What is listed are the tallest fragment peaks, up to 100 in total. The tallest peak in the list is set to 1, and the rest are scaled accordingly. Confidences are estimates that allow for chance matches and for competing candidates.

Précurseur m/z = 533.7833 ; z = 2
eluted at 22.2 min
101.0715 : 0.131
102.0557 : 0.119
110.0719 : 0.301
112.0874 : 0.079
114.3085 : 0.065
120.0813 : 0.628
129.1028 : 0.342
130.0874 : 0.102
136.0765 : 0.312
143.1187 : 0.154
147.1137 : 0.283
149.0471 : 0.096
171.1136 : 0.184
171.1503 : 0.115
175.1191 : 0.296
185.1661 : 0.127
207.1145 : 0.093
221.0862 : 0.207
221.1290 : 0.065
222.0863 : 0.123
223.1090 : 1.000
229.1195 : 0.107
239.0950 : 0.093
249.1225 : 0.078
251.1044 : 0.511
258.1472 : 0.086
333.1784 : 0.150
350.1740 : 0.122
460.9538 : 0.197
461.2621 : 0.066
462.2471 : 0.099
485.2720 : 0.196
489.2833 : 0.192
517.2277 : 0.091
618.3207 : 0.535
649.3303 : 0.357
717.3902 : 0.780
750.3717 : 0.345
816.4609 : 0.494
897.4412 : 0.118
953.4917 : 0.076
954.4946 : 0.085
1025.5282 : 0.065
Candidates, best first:
1) SYVVEVQSR | near certain
Chemical formula: C46H75N13O16
Monoisotopic mass: 1065.5455 Da
Share of listed intensity explained: 48%
Bond coverage: 5 of 8
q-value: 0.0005
Species: Saccharomyces cerevisiae
Precursor neutral mass: 1065.552 Da
Order not fixed by the main ion series: S1-Y2, V6-S8
Interpreted peaks: 175.1191 = y1 +R | 489.2833 = y4 +VQS | 618.3207 = y5 +E | 717.3902 = y6 +V | 816.4609 = y7 +V | 251.1044 = b2 +SY | 350.1740 = b3 +V | 223.1090 = a2 | 229.1195 = internal-VE | 101.0715 = Imm-Q | 102.0557 = Imm-E | 112.0874 = Imm-R-NH3 | 136.0765 = Imm-Y

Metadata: Taxon: Saccharomyces cerevisiae. Conditions of this sample: material: mitochondria; genotype: fmp40 deletion; method: Orbitrap Exploris 480, DDA positive mode. The enzyme used for digestion was trypsin. Fragmented using HCD.